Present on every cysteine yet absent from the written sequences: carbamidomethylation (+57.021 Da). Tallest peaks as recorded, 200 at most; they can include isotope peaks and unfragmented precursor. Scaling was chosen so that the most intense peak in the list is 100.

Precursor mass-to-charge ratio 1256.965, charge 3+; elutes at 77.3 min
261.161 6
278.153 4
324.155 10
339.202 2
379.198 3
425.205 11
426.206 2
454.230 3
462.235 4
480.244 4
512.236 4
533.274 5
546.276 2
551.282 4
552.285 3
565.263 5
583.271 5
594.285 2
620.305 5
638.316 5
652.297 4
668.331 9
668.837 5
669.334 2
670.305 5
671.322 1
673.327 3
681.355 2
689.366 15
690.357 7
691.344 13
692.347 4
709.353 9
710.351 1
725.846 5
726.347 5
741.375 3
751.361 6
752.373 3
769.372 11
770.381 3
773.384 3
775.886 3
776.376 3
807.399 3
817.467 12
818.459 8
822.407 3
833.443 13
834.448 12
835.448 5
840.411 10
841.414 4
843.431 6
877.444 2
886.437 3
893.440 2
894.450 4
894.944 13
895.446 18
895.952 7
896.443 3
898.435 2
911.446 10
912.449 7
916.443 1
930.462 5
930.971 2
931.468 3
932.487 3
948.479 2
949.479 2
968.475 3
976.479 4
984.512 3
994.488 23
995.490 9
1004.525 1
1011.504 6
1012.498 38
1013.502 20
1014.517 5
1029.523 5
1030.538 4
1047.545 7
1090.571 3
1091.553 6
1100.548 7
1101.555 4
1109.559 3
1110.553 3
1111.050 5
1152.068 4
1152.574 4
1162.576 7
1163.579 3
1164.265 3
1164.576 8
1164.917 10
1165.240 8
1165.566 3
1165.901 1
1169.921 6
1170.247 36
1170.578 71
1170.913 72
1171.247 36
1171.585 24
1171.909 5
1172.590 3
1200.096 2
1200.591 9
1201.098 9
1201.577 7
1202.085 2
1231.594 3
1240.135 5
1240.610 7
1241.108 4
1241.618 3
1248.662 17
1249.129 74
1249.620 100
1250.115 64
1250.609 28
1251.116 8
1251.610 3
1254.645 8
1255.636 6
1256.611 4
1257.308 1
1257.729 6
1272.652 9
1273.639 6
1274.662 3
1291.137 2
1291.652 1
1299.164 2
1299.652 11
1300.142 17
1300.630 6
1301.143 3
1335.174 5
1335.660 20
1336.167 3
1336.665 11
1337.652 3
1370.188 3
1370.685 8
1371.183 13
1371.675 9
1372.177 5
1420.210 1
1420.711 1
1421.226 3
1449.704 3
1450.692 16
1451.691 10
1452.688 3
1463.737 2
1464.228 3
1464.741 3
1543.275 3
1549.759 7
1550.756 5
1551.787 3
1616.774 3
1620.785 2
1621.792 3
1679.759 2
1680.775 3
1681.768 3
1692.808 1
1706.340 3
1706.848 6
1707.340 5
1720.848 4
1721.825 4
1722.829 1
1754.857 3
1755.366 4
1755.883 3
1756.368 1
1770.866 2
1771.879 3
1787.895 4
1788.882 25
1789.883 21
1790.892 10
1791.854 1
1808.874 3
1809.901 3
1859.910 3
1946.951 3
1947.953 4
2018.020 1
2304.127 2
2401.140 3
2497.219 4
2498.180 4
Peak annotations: 1249.620 y26²⁺+i, 1249.129 y26²⁺, 1170.913 y37³⁺+2i, 1170.578 y37³⁺+i, 1250.115 y26²⁺+2i, 1170.247 y37³⁺, 1171.247 y37³⁺+3i, 1250.609 y26²⁺+3i, 1788.882 y18, 1789.883 y18+i, 1335.660 y13, 895.446 y18²⁺+i, 1450.692 y14, 689.366 y6, 1371.183 y29²⁺+i, 894.944 y18²⁺, 817.467 y7, 1336.665 y13+i, 1299.652 y27²⁺, 425.205 internal PPET, 1790.892 y18+2i, 1451.691 y14+i, 324.155 internal PPE, 1201.098 y25²⁺+i, 1200.591 y25²⁺, 1371.675 y29²⁺+2i, 1272.652 b13, 668.331 y13²⁺, 1370.685 y29²⁺, 1254.645 b13-H2O, 1240.610 y26-NH3²⁺, 1100.548 b11, 895.952 y18²⁺+2i, 1549.759 y15, 843.431 b8, 1706.848 y36²⁺+i, 261.161 b2, 1011.504 b10-H2O, 1707.340 y36²⁺+2i, 583.271 internal PPETSA, 1335.174 y28²⁺, 1240.135 y26-H2O²⁺, 1029.523 b10, 668.837 y13²⁺+i, 1550.756 y15+i, 930.462 b9, 726.347 y14²⁺+i, 1372.177 y29²⁺+3i, 725.846 y14²⁺, 278.153 y2, 512.236 internal PPETS, 1241.108 y26-NH3²⁺+i, 1152.574 y24²⁺+i, 1152.068 y24²⁺, 2497.219 y26, 480.244 internal PPPST, 1947.953 y20+i, 1101.555 b11+i, 1755.366 y37²⁺+i, 551.282 internal PPPSTA, 886.437 y18-NH3²⁺, 1771.879 y18-NH3, 931.468 b9+i, 1464.228 y31²⁺+i, 1452.688 y14+2i, 1946.951 y20, 932.487 y8, 1706.340 y36²⁺, 1754.857 y37²⁺, 1241.618 y26-NH3²⁺+2i, 454.230 internal PPSTA, 1755.883 y37²⁺+2i, 1090.571 y10, 379.198 internal PPPS, 1621.792 y16+i, 1464.741 y31²⁺+2i, 1859.910 y19, 1231.594 y12-NH3, 426.206 internal PPET+i, 669.334 y13²⁺+2i, 1770.866 y18-H2O, 1620.785 y16, 1463.737 y31²⁺, 1291.137 y27-NH3²⁺, 339.202 internal PAAV, 1420.210 y30²⁺, 1420.711 y30²⁺+i, 2018.020 y21
Leading candidate: IFPPETSASVAATPPPSTASAPAAVN(deam)SSASADKPLSNMK
Probability correct: 98%
PTMs: deamidation on N26 | Chemical formula: C163H262N42O58S | Calculated monoisotopic mass: 3767.8564 Da | Explained intensity: 63% | Bond coverage: 23 of 38 | Protein: Poly [ADP-ribose] polymerase 1 (PARP1, P09874) | Protein positions: 356-394 | Precursor neutral mass: 3767.873 Da

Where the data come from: Taxon: Homo sapiens. Recorded for this sample: treatment: SP1 motif DNA; method: label-free; digestion: trypsin and LysC. Peptides were generated by digestion with trypsin. Peptide fragmentation: HCD.